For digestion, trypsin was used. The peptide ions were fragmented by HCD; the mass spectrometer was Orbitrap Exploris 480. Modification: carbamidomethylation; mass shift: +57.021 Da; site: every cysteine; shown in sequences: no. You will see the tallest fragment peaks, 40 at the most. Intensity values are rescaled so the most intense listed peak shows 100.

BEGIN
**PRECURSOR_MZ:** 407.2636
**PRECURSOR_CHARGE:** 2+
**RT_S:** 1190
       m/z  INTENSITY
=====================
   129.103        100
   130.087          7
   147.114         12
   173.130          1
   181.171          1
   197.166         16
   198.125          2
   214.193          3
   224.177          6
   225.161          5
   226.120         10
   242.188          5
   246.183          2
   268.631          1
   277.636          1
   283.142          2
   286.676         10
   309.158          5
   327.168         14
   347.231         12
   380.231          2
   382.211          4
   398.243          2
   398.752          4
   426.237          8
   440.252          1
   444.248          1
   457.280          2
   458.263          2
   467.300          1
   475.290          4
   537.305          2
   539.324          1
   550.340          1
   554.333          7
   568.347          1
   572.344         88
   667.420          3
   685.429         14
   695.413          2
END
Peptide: KLPQTVK
Certainty: 99%
PTMs: none
Molecular formula: C37H68N10O10
Calculated monoisotopic mass: 812.5120 Da
Backbone bonds with an ion: 6 of 6
Termini: one end was not made by the enzyme
Fragment assignments: y1-H2O 129.103; y1-NH3 130.087; y1 147.114; int PQ-CO 198.125; a2 214.193; b2-H2O 224.177; b2-NH3 225.161; int PQ 226.120; b2 242.188; y2 246.183; y5^2 286.676; int PQT-H2O 309.158; int PQT 327.168; y3 347.231; precursor-NH3^2 398.752; int PQTV 426.237; int LPQT 440.252; y4-H2O 457.280; y4-NH3 458.263; b4 467.300; y4 475.290; b5-H2O 550.340; y5-H2O 554.333; b5 568.347; y5 572.344; b6 667.420; y6 685.429